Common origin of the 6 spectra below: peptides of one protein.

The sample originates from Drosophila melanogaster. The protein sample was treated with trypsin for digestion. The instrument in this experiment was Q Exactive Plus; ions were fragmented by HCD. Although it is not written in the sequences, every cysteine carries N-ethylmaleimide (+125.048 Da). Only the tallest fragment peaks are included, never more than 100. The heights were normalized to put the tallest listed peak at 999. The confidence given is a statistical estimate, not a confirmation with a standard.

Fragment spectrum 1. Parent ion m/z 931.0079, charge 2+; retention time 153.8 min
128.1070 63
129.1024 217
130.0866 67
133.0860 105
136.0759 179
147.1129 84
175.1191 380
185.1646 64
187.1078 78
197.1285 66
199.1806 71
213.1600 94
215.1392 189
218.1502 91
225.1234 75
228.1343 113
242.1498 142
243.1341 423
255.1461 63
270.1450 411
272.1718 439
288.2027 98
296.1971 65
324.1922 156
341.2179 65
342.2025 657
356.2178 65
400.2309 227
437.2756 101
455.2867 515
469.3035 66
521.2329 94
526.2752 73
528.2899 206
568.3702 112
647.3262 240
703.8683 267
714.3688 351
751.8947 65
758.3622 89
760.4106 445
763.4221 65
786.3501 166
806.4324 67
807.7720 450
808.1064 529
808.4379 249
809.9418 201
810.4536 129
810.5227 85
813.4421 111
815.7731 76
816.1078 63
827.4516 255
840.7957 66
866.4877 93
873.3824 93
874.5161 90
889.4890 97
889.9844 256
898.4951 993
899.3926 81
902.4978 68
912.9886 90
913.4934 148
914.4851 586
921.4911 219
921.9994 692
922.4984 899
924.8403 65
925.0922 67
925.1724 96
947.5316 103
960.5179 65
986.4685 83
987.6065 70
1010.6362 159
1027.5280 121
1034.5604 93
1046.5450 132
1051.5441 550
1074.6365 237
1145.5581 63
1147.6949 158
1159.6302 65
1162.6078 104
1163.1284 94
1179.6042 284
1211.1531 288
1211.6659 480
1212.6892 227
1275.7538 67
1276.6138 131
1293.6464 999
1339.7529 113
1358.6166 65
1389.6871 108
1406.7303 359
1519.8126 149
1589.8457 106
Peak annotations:
  175.1191 y1+
  185.1646 int LV-CO
  213.1600 int LV
  215.1392 a2+
  225.1234 b2-H2O+
  228.1343 int IN
  243.1341 b2+
  255.1461 y2-NH3+
  272.1718 y2+
  324.1922 b3-H2O+
  341.2179 int LIN
  342.2025 b3+
  400.2309 y3+
  437.2756 b4-H2O+
  455.2867 b4+
  526.2752 y8++
  528.2899 y4+
  568.3702 b5+
  647.3262 y10++
  703.8683 y11++
  714.3688 y5+
  751.8947 y12-NH3++
  760.4106 y12++
  809.9418 y13++
  827.4516 y6+
  866.4877 y14++
  914.4851 y7+
  921.9994 precursor-H2O++
  922.4984 precursor-NH3++
  947.5316 b8+
  1034.5604 b9+
  1051.5441 y8+
  1179.6042 y9+
  1276.6138 y10-NH3+
  1293.6464 y10+
  1406.7303 y11+
  1519.8126 y12+
  1589.8457 b13+
Best match: ELVLINQHSLWQQPR
Match probability: 0.99

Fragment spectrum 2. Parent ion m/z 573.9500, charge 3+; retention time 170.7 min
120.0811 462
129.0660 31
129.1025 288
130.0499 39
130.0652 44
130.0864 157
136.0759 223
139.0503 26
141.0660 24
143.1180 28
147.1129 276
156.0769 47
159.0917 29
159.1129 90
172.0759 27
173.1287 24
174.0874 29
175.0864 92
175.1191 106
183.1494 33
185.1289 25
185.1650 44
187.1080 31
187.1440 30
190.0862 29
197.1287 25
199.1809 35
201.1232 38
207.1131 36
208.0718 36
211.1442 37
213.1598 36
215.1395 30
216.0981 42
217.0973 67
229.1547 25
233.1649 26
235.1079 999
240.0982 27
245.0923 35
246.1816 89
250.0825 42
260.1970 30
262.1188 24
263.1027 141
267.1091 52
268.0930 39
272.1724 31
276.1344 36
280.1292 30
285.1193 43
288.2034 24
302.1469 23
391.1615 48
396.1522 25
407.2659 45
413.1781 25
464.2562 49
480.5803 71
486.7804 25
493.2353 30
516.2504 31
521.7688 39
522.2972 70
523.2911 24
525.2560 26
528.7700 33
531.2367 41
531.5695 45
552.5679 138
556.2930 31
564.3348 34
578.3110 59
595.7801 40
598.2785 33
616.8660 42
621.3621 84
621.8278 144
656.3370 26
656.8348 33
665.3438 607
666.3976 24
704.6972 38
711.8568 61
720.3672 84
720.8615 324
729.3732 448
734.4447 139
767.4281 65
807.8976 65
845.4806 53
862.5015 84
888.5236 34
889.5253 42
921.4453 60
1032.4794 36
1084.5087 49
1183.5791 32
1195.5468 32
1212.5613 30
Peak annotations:
  120.0811 imm F
  129.1025 y1-H2O+
  130.0864 y1-NH3+
  136.0759 imm Y
  147.1129 y1+
  173.1287 int SL-CO
  201.1232 int SL
  216.0981 int QS
  229.1547 y2-NH3+
  235.1079 a2+
  245.0923 b2-H2O+
  246.1816 y2+
  263.1027 b2+
  276.1344 int FQ
  391.1615 b3+
  464.2562 y7++
  521.7688 y8++
  523.2911 y4+
  578.3110 y9++
  621.8278 y10++
  656.3370 y11-H2O++
  656.8348 y11-NH3++
  665.3438 y11++
  720.3672 y12-H2O++
  720.8615 y12-NH3++
  729.3732 y12++
Best match: DFQSSLDRFTNYVK
Match probability: 0.99

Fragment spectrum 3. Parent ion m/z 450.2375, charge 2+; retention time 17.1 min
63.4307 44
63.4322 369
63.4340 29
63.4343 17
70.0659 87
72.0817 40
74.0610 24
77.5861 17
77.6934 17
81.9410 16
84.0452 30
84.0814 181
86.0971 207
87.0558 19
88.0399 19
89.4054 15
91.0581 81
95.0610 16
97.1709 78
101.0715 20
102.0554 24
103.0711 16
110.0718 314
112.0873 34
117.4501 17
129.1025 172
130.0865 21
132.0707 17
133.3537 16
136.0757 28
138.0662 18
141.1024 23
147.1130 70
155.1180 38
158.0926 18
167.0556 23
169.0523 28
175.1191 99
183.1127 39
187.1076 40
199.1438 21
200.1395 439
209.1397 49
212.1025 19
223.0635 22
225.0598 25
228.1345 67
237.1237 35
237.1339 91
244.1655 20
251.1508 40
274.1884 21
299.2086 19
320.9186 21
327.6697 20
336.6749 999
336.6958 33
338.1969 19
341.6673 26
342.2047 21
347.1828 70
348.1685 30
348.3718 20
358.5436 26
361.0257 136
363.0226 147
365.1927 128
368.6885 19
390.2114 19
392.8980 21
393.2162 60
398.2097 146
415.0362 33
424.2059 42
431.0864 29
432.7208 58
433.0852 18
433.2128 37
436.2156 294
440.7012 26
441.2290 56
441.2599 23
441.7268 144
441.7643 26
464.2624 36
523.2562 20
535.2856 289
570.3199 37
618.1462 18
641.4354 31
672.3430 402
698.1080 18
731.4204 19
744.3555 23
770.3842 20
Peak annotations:
  72.0817 imm V
  86.0971 imm L/I
  87.0558 a1+
  110.0718 imm H
  112.0873 imm R-NH3
  158.0926 y1-NH3+
  175.1191 y1+
  187.1076 int VS
  200.1395 a2+
  209.1397 int HV-CO
  228.1345 b2+
  237.1339 int HV
  251.1508 int IH
  327.6697 y6-H2O++
  336.6749 y6++
  347.1828 b3-H2O+
  348.1685 b3-NH3+
  365.1927 b3+
  393.2162 y7++
  436.2156 y4+
  441.2290 precursor-H2O++
  441.7268 precursor-NH3++
  464.2624 b4+
  535.2856 y5+
  672.3430 y6+
Best match: NIHVSSSR
Match probability: 0.98

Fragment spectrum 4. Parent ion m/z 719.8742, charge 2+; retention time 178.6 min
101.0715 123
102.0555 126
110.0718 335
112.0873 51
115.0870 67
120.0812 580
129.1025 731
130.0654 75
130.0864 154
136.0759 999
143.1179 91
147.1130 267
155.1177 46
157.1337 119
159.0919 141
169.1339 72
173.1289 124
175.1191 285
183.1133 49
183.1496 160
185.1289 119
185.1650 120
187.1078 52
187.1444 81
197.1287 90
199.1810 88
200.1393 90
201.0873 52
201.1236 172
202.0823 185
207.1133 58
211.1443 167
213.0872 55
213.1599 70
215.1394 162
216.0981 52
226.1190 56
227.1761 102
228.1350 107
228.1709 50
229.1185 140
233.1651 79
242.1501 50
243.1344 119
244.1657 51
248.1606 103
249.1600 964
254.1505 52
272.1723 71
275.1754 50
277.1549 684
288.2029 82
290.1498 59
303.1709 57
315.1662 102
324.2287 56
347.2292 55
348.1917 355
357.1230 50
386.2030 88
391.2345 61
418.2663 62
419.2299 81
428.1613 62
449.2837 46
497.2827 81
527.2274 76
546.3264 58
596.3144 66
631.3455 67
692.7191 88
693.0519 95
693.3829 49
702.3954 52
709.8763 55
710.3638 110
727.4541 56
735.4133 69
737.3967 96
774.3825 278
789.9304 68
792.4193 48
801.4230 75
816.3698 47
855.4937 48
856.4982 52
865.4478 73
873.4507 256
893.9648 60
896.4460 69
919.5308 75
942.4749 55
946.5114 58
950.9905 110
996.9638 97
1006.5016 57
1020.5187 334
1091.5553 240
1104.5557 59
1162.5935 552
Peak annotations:
  101.0715 imm Q
  120.0812 imm F
  129.1025 y1-H2O+
  130.0864 y1-NH3+
  136.0759 imm Y
  147.1130 y1+
  157.1337 int LA-CO
  173.1289 int VT-CO
  183.1133 int VT-H2O
  185.1289 int LA
  201.1236 int VT
  248.1606 y2+
  249.1600 a2+
  277.1549 b2+
  290.1498 int AAF
  347.2292 y3+
  348.1917 b3+
  357.1230 int CQ
  391.2345 a4+
  418.2663 y4+
  419.2299 b4+
  428.1613 int CQA
  527.2274 int VCQA
  546.3264 y5+
  774.3825 y6+
  873.4507 y7+
  1020.5187 y8+
  1091.5553 y9+
  1162.5935 y10+
Best match: YLAAFVCQAVTK
Match probability: 0.99

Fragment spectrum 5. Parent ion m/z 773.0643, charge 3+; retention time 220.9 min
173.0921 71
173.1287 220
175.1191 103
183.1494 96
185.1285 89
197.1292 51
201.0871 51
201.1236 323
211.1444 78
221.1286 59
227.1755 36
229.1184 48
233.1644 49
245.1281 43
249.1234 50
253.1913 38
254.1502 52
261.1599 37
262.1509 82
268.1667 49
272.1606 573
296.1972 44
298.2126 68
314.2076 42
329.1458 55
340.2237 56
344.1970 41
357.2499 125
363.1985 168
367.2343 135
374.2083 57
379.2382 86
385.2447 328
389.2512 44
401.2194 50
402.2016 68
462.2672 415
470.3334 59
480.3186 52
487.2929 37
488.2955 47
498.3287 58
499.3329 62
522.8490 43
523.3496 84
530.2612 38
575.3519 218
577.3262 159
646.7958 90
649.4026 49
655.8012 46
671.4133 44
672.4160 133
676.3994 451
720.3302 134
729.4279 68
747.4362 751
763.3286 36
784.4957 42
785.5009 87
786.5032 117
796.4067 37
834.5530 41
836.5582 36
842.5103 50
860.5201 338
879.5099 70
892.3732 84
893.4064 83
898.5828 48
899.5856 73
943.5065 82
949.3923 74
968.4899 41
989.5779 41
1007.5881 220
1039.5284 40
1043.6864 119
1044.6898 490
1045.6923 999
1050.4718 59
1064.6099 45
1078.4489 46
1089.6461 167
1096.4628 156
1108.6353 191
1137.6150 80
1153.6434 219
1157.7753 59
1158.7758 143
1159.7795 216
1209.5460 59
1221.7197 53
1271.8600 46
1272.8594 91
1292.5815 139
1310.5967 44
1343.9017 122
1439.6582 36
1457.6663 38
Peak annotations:
  173.0921 a2+
  175.1191 y1+
  201.0871 b2+
  262.1509 y2+
  296.1972 int TLV-H2O
  314.2076 int TLV
  329.1458 b3+
  363.1985 y3+
  385.2447 int ATLV
  462.2672 y4+
  575.3519 y5+
  676.3994 y6+
  729.4279 y7-H2O+
  747.4362 y7+
  763.3286 b7+
  842.5103 y8-H2O+
  860.5201 y8+
  892.3732 b8+
  949.3923 b9+
  989.5779 y9-H2O+
  1007.5881 y9+
  1078.4489 b10-H2O+
  1096.4628 b10+
  1108.6353 y10+
  1209.5460 b11+
  1221.7197 y11+
  1292.5815 b12-H2O+
  1310.5967 b12+
  1439.6582 b13-H2O+
  1457.6663 b13+
Best match: AEQSSM[Oxidation]LEGFLTFLATLVTSR
Match probability: 0.99

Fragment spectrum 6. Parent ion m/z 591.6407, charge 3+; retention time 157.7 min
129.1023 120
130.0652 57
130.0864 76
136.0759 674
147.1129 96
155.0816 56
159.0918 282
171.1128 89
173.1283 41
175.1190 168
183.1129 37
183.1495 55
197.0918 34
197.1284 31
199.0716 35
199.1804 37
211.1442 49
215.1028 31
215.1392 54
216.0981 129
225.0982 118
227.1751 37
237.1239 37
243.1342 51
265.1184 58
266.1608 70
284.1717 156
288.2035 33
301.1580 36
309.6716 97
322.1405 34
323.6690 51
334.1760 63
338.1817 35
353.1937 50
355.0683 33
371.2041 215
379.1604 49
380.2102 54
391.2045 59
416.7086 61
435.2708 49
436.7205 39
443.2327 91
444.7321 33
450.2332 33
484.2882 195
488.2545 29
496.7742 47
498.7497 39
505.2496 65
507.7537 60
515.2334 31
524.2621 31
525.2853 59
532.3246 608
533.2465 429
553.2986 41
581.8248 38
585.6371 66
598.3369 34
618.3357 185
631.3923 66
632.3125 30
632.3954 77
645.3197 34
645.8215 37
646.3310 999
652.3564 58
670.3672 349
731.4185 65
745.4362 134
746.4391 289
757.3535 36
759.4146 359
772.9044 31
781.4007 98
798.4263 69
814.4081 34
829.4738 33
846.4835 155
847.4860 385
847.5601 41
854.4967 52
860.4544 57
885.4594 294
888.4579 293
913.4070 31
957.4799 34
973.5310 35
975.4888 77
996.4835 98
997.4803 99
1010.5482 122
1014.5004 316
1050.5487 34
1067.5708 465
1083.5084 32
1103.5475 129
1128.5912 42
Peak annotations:
  129.1023 y1-H2O+
  130.0864 y1-NH3+
  147.1129 y1+
  159.0918 imm W
  199.1804 int LL-CO
  215.1392 int LE-CO
  216.0981 int SQ
  225.0982 int SH
  227.1751 int LL
  243.1342 int LE
  266.1608 y2-H2O+
  284.1717 y2+
  323.6690 b5++
  338.1817 int LSH
  353.1937 y3-H2O+
  371.2041 y3+
  380.2102 b6++
  391.2045 a3+
  443.2327 y7++
  444.7321 b7++
  484.2882 y4+
  498.7497 y8-H2O++
  505.2496 a4+
  507.7537 y8++
  515.2334 b4-H2O+
  524.2621 int WLSH
  533.2465 b4+
  553.2986 y13+++
  585.6371 precursor-H2O+++
  618.3357 a5+
  645.3197 b10++
  645.8215 b10++ 13C
  646.3310 b5+
  652.3564 y5-H2O+
  670.3672 y5+
  731.4185 a6+
  759.4146 b6+
  781.4007 y6-NH3+
  798.4263 y6+
  885.4594 y7+
  888.4579 b7+
  957.4799 b8-H2O+
  975.4888 b8+
  996.4835 y8-H2O+
  997.4803 y8-NH3+
  1014.5004 y8+
  1103.5475 b9+
Best match: DRFNLLESQWLSHK
Match probability: 0.99
Apparently also in the isolation window: IGYTNVPFLR, charge 2, m/z 590.33; its peaks: b2+ 171.1128, y1+ 175.1190, y2+ 288.2035, b3+ 334.1760, y3+ 435.2708, y4+ 532.3246, y5+ 631.3923, y6+ 745.4362, y7+ 846.4835

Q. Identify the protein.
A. E3 ubiquitin-protein ligase Ubr3 (Ubr3, Q9W3M3).